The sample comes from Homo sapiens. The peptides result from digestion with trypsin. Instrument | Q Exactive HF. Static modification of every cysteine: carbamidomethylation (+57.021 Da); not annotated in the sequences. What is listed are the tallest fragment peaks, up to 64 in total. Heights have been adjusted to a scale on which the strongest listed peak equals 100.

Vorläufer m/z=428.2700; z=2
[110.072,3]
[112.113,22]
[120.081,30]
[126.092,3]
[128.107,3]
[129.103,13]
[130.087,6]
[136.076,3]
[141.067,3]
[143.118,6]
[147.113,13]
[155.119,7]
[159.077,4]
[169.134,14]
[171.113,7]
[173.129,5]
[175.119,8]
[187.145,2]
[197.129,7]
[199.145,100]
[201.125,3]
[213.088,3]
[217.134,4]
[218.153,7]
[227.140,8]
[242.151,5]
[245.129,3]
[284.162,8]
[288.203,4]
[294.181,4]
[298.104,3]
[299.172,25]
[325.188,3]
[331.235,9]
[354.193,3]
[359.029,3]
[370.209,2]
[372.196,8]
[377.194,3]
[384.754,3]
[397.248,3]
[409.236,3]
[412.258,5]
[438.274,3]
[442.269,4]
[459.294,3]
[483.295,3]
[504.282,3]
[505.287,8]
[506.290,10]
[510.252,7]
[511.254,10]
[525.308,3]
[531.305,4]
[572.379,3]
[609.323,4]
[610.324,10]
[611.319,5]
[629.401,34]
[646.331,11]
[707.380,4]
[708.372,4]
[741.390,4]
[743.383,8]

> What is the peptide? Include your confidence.
[+42.0106]-ALLGQALK
Match probability: 90%
Also possible: [+42.0106]-ALGLQALK, 5%
Two adjacent residues could be the other way round.

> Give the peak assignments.
a2+ = 199.145 | y6+ = 629.401 | int(LGQ) = 299.172 | y1+ = 147.113 | y1-H2O+ = 129.103 | y3+ = 331.235 | b2+ = 227.140 | y1-NH3+ = 130.087 | int(LLGQ) = 412.258 | y4-NH3+ = 442.269 | b5+ = 525.308 | y4+ = 459.294 | b4+ = 397.248 | int(LGQA) = 370.209

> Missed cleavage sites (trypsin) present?
None present.